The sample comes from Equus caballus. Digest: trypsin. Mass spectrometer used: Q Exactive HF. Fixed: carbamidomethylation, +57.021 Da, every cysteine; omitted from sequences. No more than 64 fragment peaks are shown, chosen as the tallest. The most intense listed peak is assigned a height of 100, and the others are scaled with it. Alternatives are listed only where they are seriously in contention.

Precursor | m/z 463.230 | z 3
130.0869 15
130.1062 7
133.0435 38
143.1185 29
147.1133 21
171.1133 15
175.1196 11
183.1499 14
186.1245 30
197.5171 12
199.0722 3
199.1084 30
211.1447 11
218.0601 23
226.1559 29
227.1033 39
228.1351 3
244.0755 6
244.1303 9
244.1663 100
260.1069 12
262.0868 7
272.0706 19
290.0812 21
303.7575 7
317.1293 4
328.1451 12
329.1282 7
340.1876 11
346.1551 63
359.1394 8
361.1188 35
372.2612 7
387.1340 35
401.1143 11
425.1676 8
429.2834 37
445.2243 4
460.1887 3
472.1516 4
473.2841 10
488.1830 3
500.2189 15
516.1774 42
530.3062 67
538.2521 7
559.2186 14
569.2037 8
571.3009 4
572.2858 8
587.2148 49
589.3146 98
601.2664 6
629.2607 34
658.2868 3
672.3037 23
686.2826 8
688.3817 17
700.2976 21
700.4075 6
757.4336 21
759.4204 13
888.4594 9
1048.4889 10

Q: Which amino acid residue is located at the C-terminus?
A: It is lysine (K).

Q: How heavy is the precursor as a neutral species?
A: The neutral mass is 1386.668 Da, from (m/z − 1.00728) × 3.

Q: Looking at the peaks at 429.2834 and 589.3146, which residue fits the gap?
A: A difference of 160.0312 is observed; it matches cysteine (C) with carbamidomethylation, residue mass 160.0306.

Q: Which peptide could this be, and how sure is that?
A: LPECEAVCGKPK (confidence 99%)

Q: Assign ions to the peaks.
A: 244.1663 [y2] | 589.3146 [y5] | 346.1551 [internal-CGK] | 587.2148 [internal-PECEA] | 516.1774 [internal-PECE] | 133.0435 [imm(C(cam))] | 429.2834 [y4] | 387.1340 [internal-PEC] | 361.1188 [internal-CEA] | 629.2607 [b5] | 226.1559 [y2-H2O] | 672.3037 [a6] | 700.2976 [b6] | 147.1133 [y1] | 688.3817 [y6] | 500.2189 [b4] | 130.0869 [y1-NH3] | 183.1499 [a2] | 759.4204 [y7] | 211.1447 [b2] | 340.1876 [b3] | 1048.4889 [y9] | 888.4594 [y8] | 572.2858 [y5-NH3] | 686.2826 [internal-PECEAV] | 372.2612 [y3] | 601.2664 [a5] | 445.2243 [internal-VCGK] | 317.1293 [internal-VCG] | 460.1887 [internal-CEAV]

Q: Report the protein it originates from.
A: Haptoglobin (LOC100067869, F6XWM5), residues 102 to 113.

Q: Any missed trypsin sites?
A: No, none.

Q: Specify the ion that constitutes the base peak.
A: The peak at m/z 244.1663 is y2: the last 2 residues (PK), charge 1+.